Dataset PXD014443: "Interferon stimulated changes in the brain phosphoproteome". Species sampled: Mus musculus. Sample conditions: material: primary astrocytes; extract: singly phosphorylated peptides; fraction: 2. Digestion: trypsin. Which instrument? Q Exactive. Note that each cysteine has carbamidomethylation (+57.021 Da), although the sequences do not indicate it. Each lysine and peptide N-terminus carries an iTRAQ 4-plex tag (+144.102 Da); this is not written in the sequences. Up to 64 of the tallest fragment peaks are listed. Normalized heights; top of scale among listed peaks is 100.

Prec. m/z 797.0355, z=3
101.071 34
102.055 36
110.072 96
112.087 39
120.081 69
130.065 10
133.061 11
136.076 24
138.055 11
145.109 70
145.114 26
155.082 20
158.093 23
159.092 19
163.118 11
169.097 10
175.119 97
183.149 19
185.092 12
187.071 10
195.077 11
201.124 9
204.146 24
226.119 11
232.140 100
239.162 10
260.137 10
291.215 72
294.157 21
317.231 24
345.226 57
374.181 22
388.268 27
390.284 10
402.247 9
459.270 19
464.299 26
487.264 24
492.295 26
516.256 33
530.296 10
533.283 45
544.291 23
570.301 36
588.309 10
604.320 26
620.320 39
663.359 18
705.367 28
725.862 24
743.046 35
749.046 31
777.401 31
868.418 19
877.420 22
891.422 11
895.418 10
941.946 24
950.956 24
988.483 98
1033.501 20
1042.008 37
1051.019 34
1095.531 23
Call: SIFGNNPGRM(ox)S(ph)PGETAPFNR
Assignment confidence: 99%
Modifications: oxidation on M10 and phosphorylation on S11
Chemical formula: C96[13C]3H154N30[15N]O34PS
Theoretical neutral mass: 2388.0804 Da
Matched intensity: 50%
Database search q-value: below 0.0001
Protein match: 1-phosphatidylinositol 4,5-bisphosphate phosphodiesterase epsilon-1 (Plce1, Q8K4S1)
Taxon: Mus musculus
Order not shown by the fragments: G4-N5, P7-R9, M10-S11, P12-E14, P17-N19
Labelled peaks: 102.055 E immonium, 112.087 R-17 immonium, 120.081 F immonium, 145.109 cleaved tag, 155.082 int(PG), 158.093 y1-17, 169.097 int(AP), 175.119 y1, 187.071 int(GE), 204.146 a1, 232.140 b1, 317.231 a2, 345.226 b2, 464.299 a3, 492.295 b3, 516.256 y4-17, 533.283 y4, 544.291 b9^2+, 604.320 y5, 663.359 b5, 705.367 y6, 777.401 b6, 988.483 y9